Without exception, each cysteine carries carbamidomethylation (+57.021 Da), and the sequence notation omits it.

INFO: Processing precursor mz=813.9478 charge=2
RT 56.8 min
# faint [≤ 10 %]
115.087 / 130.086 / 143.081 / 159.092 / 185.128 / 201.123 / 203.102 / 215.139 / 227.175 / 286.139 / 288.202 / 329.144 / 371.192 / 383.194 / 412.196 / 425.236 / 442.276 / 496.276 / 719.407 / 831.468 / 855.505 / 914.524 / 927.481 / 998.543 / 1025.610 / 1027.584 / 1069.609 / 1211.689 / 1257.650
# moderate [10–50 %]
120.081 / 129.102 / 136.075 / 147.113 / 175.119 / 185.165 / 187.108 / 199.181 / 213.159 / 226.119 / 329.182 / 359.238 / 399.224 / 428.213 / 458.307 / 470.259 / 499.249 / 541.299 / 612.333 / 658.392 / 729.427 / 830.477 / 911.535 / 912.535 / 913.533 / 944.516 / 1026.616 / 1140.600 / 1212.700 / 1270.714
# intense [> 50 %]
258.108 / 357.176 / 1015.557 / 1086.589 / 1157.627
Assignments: 175.119 = y1 +R | 288.202 = y2 +L | 359.238 = y3 +A | 458.307 = y4 +V | 658.392 = y6 +AE | 729.427 = y7 +A | 830.477 = y8 +T | 944.516 = y9 +N | 1015.557 = y10 +A | 1086.589 = y11 +A | 1157.627 = y12 +A | 1270.714 = y13 +L | 143.081 = b2 +AA | 258.108 = b3 +D | 357.176 = b4 +V | 470.259 = b5 +L | 541.299 = b6 +A | 612.333 = b7 +A | 927.481 = y9-NH3 | 998.543 = y10-NH3 | 1140.600 = y12-NH3 | 115.087 = a2 | 329.182 = a4 | 185.128 = LA internal | 185.165 = VL-CO internal | 213.159 = VL internal | 286.139 = ADV internal | 371.192 = AAEV internal | 399.224 = ADVL internal
Suggested sequence: AADVLAAANTAAEVALR
Confidence: 50%
Competing matches: AADVIAAANTAAEVALR - 50%
Measured neutral mass: 1625.881 Da

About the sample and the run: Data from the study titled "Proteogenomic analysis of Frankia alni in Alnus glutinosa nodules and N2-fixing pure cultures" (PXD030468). Recorded for this sample: organism: Frankia alni; strain: ACN14a. The proteins had been digested by trypsin. Instrument for these spectra: Q Exactive HF.